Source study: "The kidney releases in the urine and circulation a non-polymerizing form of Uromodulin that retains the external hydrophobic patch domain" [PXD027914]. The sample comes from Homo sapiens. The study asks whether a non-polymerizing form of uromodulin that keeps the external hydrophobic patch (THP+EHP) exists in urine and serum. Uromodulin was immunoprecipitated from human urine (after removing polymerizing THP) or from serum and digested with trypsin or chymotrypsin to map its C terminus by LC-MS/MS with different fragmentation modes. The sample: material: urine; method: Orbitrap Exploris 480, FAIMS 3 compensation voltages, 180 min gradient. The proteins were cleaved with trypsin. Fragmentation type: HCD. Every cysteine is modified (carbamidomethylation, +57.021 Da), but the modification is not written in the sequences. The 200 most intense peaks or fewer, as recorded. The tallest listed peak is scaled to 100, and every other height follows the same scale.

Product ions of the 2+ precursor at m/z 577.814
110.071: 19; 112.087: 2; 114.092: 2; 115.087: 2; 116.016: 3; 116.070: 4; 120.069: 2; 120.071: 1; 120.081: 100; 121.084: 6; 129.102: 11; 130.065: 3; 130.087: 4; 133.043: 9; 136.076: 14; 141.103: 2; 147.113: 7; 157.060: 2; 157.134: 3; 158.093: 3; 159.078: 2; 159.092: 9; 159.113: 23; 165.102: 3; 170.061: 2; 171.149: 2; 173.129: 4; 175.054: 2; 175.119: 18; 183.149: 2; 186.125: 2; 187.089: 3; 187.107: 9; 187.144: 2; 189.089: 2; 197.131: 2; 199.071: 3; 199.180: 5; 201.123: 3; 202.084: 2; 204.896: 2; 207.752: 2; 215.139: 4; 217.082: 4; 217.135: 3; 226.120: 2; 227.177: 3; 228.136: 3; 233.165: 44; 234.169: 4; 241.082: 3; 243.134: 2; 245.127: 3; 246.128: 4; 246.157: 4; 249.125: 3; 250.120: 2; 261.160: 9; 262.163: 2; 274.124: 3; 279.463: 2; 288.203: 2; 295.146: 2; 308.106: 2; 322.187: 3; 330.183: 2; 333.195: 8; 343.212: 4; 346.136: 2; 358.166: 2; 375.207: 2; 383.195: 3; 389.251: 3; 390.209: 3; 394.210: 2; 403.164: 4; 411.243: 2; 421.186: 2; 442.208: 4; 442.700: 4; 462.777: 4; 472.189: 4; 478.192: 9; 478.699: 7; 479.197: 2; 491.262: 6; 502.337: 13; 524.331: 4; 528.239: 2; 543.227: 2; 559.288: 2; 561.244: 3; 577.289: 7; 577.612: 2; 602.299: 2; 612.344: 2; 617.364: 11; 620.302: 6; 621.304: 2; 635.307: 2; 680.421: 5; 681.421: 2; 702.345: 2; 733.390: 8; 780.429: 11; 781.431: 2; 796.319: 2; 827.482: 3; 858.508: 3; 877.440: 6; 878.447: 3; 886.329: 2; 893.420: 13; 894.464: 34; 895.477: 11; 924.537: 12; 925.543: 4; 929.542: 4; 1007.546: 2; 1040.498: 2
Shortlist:
1) FLNYDLTLR (confidence 0.99)
Elemental formula: C54H83N13O15
Matched intensity: 44%
Backbone bonds with an ion: 8 of 8
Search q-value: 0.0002
Protein's organism: Homo sapiens
Neutral mass: 1153.613 Da
Cleavage: one end was not made by the enzyme
Annotation: F immonium (120.08), a2 (233.17), y7 (894.46), y1 (175.12), Y immonium (136.08), y4 (502.34), y6 (780.43), y5 (617.36), b2 (261.16), F immonium isotope (121.08), y7-NH3 (877.44), a2 isotope (234.17), internal LT (215.14), y3 (389.25), internal LN (228.14), y1-NH3 (158.09), y7-NH3 isotope (878.45), internal LT-CO (187.14), y6 isotope (781.43), y8 (1007.55), R-NH3 immonium (112.09), y2 (288.20), b3 (375.21), b2 isotope (262.16)